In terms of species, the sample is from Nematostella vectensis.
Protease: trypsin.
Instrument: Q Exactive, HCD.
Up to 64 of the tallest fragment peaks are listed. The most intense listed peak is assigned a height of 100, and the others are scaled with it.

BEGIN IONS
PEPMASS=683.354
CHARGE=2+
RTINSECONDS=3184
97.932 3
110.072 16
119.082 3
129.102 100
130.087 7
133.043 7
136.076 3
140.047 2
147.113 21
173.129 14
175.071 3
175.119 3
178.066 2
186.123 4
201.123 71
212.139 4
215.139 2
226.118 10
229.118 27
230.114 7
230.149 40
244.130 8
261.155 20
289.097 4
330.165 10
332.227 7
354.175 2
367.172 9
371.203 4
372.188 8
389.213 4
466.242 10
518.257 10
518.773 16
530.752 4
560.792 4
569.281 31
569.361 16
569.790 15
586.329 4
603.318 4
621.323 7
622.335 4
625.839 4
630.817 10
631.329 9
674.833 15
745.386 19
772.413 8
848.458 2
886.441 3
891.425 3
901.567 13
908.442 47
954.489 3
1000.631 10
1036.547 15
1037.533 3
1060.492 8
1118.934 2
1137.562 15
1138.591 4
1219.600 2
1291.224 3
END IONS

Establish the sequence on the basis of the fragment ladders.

Neutral precursor mass: 1364.693 Da, from m/z 683.354 at charge 2+.

Here is the y series, read from the C-terminus and starting from water plus a proton (19.018):
y1 147.113: +128.095 = K
y2 261.155: +114.042 = N
y3 389.213: +128.058 = Q
y4 518.257: +129.044 = E
y6 745.386: +227.129 = a mass that would fit A + R, or L/I + N, or Q + V
y7 908.442: +163.056 = Y
y8 1036.547: +128.105 = K
From the final y ion to the whole peptide (MH+): 329.15 = a gap (residues unknown)

b ions, from the N-terminus, starting at a proton (1.007):
b2 229.118: +228.111 = a mass that would fit D + L/I, or E + V, or M + P
b3 330.165: +101.047 = T
b5 621.323: +291.158 = a mass that would fit K + Y
b7 848.458: +227.135 = a mass that would fit A + R, or L/I + N, or Q + V
b ion 1219.600: +371.142 = a gap (residues unknown)
Interval from the last b ion to the full peptide (MH+ less H2O): 128.09 = K

Combined: [228.111 Da]TKY[227.135 Da]EQNK. These steps give only the mass of each gap.

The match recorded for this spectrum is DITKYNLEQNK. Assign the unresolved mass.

- DI: calculated 228.111, observed 228.111
- NL: calculated 227.127, observed 227.135
Calculated mass 1364.694 Da; observed 1364.693 Da.

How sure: secure, 99%
Labelled peaks: y1-H2O = 129.102; y1-NH3 = 130.087; Y immonium = 136.076; y1 = 147.113; a2 = 201.123; TK-H2O internal = 212.139; IT internal = 215.139; b2 = 229.118; TK internal = 230.149; y2-NH3 = 244.130; y2 = 261.155; b3 = 330.165; y3-H2O = 371.203; y3-NH3 = 372.188; y3 = 389.213; y4 = 518.257; y8(2+) = 518.773; b5-H2O = 603.318; b5 = 621.323; y10(2+) = 625.839; p-NH3(2+) = 674.833; y6 = 745.386; b7 = 848.458; y7-NH3 = 891.425; y7 = 908.442; y8 = 1036.547; b10 = 1219.600